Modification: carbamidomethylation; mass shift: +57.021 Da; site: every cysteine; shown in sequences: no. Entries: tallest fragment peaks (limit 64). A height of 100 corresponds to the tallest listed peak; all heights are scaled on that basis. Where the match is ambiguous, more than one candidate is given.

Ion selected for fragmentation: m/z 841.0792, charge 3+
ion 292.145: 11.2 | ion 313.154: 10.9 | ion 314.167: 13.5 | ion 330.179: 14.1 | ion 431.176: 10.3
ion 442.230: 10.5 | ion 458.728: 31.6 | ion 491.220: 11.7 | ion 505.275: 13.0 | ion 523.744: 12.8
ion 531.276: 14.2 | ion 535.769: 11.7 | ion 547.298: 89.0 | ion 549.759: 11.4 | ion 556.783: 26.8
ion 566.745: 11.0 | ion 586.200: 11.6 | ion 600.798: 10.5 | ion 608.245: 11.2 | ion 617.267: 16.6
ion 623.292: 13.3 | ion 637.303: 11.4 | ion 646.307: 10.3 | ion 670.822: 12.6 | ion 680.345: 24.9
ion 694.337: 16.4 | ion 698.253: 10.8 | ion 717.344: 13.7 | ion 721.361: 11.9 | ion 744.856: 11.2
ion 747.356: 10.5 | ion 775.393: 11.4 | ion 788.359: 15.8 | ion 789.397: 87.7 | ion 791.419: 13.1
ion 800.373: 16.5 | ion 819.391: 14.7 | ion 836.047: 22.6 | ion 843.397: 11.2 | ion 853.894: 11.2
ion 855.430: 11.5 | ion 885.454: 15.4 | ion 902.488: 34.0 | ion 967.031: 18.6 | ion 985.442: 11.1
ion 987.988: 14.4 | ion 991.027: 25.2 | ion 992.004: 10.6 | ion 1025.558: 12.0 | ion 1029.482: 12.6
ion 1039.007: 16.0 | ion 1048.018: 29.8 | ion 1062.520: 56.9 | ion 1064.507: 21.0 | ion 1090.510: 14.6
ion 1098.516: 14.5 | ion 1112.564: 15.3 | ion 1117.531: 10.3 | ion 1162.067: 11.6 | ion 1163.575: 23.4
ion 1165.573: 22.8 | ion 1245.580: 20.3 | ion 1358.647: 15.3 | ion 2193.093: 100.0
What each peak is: 547.298 (y4+) | 549.759 (b9++) | 623.292 (b10++) | 670.822 (b11-H2O++) | 721.361 (b12-H2O++) | 789.397 (y6+) | 885.454 (y7-NH3+) | 902.488 (y7+) | 1039.007 (y16-H2O++) | 1048.018 (y16++) | 1062.520 (y8+) | 1098.516 (b9+) | 1163.575 (y9+) | 1245.580 (b10+) | 1358.647 (b11+)
Likeliest peptide: (-17.03)-QAFPNTNRWFLTCINQPQFR (0.90)
Modifications: cyclisation to pyroglutamate on the N-terminus; Calculated mass: 2520.2121 Da; Share of listed intensity explained: 36%; Bond coverage: 8 of 19; Protein's organism: Mus musculus

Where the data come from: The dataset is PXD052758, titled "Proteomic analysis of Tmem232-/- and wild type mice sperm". Taxon: Mus musculus. The digestion used trypsin. The experiment used timsTOF Pro as its mass spectrometer. Peaks come from MaxQuant's processed lists, in which most multiply charged fragments are given as 1+.